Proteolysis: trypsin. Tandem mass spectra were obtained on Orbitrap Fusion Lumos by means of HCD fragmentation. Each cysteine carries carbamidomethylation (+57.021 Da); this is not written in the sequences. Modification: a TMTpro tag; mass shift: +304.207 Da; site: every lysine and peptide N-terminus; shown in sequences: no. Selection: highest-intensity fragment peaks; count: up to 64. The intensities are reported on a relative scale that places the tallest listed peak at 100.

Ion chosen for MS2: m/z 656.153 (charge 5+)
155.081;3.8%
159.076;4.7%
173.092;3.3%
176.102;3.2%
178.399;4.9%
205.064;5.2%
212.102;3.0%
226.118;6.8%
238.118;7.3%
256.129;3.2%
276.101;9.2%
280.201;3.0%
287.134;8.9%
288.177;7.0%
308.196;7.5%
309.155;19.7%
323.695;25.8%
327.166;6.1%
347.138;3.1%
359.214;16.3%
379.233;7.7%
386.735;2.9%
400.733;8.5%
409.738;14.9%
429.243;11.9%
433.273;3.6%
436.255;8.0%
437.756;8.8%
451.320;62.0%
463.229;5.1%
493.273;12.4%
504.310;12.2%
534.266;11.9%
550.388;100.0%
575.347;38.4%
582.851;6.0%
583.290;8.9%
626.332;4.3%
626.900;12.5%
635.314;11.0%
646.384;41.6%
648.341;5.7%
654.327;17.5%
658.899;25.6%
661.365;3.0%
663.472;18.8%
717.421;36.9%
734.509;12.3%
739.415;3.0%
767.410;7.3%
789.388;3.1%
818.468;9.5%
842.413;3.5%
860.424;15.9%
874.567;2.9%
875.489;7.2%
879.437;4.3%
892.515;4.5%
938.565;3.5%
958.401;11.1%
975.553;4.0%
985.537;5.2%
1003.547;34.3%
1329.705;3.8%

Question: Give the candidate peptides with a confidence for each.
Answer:
1. GAAAAATGQPGTAPAGT(ph)PGAPPLAGM(ox)AIVK (prob. 90%)
2. GAAAAATGQPGT(ph)APAGTPGAPPLAGM(ox)AIVK (prob. 10%)
Same sequence; the site is what is uncertain.

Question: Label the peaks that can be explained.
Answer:
155.081 → internal-PG
159.076 → internal-TG
173.092 → internal-AT
205.064 → internal-GM(ox)
226.118 → internal-QP
238.118 → internal-PGT-H2O
256.129 → internal-PGT
276.101 → internal-AGM(ox)
287.134 → internal-TGQ
308.196 → internal-PPL
327.166 → internal-PGTA
347.138 → internal-AGM(ox)A
379.233 → internal-APPL
433.273 → b2
436.255 → internal-PPLAG
451.320 → y1
504.310 → b3
550.388 → y2
575.347 → b4
583.290 → internal-PPLAGM(ox)
626.900 → y10-CH4SO^2
646.384 → b5
658.899 → y10^2
663.472 → y3
717.421 → b6
734.509 → y4
818.468 → b7
874.567 → y6-CH4SO
875.489 → b8
938.565 → y6
975.553 → a9
985.537 → b9-H2O
1003.547 → b9
1329.705 → b13

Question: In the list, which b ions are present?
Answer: b2, b3, b4, b5, b6, b7, b8, b9 and b13.

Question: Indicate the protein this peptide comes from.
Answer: Transcription intermediary factor 1-beta (TRIM28, Q13263), residues 525 to 554.